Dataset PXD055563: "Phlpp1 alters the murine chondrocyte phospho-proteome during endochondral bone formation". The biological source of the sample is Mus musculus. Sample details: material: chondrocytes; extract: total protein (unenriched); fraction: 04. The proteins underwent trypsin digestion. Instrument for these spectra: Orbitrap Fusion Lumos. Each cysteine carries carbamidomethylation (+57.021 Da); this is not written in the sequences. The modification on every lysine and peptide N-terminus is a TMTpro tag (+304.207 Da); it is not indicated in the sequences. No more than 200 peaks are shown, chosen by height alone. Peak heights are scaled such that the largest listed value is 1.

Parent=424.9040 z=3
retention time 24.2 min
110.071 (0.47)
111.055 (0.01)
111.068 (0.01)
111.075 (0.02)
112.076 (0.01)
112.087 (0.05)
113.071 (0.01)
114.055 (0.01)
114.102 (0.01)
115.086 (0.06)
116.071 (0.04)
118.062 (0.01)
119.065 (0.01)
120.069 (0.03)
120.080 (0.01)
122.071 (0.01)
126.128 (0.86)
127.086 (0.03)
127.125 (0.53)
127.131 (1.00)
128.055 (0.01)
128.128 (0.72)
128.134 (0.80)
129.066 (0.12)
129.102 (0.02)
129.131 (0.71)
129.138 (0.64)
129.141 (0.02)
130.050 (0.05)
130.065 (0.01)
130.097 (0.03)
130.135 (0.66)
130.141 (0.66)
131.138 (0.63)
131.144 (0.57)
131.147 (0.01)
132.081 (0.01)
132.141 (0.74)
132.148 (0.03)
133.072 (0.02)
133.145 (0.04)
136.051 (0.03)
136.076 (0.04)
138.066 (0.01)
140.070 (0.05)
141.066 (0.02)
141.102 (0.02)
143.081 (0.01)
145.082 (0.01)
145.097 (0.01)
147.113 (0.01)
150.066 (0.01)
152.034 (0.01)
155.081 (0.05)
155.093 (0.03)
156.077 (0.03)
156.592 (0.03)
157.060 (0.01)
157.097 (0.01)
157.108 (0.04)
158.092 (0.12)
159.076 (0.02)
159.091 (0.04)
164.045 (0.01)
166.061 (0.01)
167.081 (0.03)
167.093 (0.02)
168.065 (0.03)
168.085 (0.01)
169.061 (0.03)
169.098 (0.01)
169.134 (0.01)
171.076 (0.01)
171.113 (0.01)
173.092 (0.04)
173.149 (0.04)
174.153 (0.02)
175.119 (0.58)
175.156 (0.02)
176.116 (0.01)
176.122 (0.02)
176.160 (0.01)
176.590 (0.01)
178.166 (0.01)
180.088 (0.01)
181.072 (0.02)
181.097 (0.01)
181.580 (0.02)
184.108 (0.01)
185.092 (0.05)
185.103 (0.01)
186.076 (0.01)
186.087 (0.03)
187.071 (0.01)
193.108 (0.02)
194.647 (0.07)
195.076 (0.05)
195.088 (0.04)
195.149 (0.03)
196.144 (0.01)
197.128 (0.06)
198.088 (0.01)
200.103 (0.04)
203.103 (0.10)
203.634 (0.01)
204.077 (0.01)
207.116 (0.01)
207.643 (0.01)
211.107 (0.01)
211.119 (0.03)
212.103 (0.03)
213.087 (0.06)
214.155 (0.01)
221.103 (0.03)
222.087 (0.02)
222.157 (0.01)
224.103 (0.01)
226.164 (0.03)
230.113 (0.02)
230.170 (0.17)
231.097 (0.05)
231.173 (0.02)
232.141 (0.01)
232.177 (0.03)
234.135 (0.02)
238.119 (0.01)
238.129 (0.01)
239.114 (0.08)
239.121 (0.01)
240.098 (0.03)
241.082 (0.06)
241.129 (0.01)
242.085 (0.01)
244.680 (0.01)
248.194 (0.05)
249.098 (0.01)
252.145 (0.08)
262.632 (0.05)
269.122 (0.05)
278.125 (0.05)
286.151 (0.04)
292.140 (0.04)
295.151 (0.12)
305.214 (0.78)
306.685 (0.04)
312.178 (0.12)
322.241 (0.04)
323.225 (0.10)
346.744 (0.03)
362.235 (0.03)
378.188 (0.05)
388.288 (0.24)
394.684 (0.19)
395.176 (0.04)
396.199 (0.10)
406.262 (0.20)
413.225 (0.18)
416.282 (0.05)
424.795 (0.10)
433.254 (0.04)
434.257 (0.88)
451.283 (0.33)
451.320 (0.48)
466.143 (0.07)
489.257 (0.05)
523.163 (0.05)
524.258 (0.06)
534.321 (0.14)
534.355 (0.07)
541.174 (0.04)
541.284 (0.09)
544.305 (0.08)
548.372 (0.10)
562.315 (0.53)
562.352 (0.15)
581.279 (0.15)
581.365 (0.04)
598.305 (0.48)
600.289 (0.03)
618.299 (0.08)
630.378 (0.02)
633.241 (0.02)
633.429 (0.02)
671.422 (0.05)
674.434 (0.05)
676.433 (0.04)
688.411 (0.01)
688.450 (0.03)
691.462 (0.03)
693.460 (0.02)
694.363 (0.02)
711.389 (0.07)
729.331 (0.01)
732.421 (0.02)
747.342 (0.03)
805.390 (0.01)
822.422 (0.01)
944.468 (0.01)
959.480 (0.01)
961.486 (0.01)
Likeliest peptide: EQIGQTHR
Certainty: 99%
Modifications: only the fixed ones; Chemical formula: C47[13C]7H90N16[15N]2O17; Calculated mass: 1271.6907 Da; Explained intensity: 72%; Cleavages seen: 7 of 7; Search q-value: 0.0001; Protein: Mediator of RNA polymerase II transcription subunit 25 (Med25, Q8VCB2); Residues: 133-140; Species: Mus musculus; Order not shown by the fragments: none
Peak assignments: H immonium = 110.071; H immonium isotope = 111.075; R-NH3 immonium = 112.087; reporter = 126.128; reporter = 127.125; reporter = 127.131; reporter = 128.128; reporter = 128.134; reporter = 129.131; reporter = 129.138; reporter = 129.141; reporter = 130.135; reporter = 130.141; reporter = 131.138; reporter = 131.144; reporter = 131.147; reporter = 132.141; reporter = 132.148; reporter = 133.145; y2++ = 156.592; y1-H2O = 157.108; y1-NH3 = 158.092; internal-IG = 171.113; y1 = 175.119; y1 isotope = 176.122; internal-GQ = 186.087; y3++ = 207.116; internal-TH-CO = 211.119; internal-QT-H2O = 212.103; internal-TH-H2O = 221.103; internal-QT = 230.113; internal-TH = 239.114; y4-NH3++ = 262.632; y2-NH3 = 295.151; whole tag = 305.214; y2 = 312.178; y3-NH3 = 396.199; a1 = 406.262; y3 = 413.225; b1 = 434.257; y4-NH3 = 524.258; a2 = 534.321; y4 = 541.284; b2-H2O = 544.305; b2 = 562.315; y5-NH3 = 581.279; y5 = 598.305; y6-NH3 = 694.363; y6 = 711.389; b4 = 732.421; y7-NH3 = 822.422